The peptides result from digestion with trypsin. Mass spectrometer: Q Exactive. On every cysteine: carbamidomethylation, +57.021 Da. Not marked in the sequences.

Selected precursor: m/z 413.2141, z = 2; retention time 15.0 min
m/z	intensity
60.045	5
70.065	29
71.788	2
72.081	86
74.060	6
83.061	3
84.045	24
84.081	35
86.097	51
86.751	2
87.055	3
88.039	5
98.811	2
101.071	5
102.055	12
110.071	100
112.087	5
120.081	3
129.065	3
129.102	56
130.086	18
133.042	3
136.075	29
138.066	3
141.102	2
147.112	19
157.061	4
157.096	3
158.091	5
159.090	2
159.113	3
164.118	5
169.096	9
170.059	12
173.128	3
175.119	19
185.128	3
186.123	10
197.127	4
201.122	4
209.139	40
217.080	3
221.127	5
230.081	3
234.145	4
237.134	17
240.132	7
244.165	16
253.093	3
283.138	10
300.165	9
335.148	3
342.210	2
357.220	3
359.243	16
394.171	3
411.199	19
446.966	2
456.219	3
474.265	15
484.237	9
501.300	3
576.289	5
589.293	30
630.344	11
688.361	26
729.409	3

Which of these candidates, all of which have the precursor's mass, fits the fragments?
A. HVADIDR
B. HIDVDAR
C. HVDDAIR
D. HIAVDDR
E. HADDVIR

Option C, HVDDAIR.

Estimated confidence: 95%
Fragment annotation:
imm V	72.081
imm L/I	86.097
imm D	88.039
imm H	110.071
imm R-NH3	112.087
y(1)-NH3	158.091
y(1)	175.119
int(AI)	185.128
a(2)	209.139
b(2)	237.134
y(3)-NH3	342.210
y(3)	359.243
y(4)	474.265
y(5)	589.293
y(6)	688.361